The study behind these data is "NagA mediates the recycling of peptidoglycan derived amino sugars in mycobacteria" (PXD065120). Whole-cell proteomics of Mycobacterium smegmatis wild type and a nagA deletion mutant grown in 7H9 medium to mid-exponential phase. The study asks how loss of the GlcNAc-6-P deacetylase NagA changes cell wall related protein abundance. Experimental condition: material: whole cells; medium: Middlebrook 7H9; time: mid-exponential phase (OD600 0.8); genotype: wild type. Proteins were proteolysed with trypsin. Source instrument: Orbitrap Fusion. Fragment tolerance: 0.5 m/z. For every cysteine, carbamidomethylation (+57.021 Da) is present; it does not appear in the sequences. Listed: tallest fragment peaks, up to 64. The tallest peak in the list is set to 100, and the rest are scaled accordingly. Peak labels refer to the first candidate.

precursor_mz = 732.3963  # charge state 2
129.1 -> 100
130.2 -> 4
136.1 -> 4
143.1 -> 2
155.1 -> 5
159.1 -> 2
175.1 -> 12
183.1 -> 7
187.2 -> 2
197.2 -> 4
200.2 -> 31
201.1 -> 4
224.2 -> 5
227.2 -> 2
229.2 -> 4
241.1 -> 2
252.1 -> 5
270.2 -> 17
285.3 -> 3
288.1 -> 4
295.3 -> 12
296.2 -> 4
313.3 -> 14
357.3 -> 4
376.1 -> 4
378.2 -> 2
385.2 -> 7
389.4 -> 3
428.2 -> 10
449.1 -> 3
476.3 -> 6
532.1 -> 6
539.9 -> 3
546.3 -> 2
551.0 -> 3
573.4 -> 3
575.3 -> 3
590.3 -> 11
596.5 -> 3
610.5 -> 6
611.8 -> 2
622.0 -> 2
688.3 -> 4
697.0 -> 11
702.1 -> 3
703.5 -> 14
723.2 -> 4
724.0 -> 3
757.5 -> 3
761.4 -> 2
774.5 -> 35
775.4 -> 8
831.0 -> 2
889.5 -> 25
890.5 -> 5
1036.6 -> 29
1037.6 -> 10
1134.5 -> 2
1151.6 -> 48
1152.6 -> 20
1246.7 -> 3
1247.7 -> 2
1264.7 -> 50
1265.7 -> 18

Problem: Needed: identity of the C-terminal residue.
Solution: R, that is, arginine.

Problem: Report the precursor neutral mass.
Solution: The expression (m/z − 1.00728) × 2 evaluates to 1462.778 Da.

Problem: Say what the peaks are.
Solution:
  175.1 y1
  288.1 y2
  389.4 y3
  476.3 y4
  590.3 y5
  703.5 y6
  774.5 y7
  889.5 y8
  1036.6 y9
  1151.6 y10
  1264.7 y11
  697.0 y12++
  200.2 b2
  313.3 b3
  428.2 b4
  575.3 b5
  761.4 b7
  270.2 y2-H2O
  573.4 y5-NH3
  757.5 y7-NH3
  1134.5 y10-NH3
  1246.7 y11-H2O
  183.1 b2-NH3
  295.3 b3-H2O
  285.3 a3
  775.4 y7 iso1
  890.5 y8 iso1
  1037.6 y9 iso1
  1152.6 y10 iso1
  1265.7 y11 iso1

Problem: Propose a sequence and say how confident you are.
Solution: AKLDFDALNSTIR
P(correct): 99%

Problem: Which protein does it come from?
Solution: Coproheme decarboxylase (chdC, A0QW25), residues 2 to 14.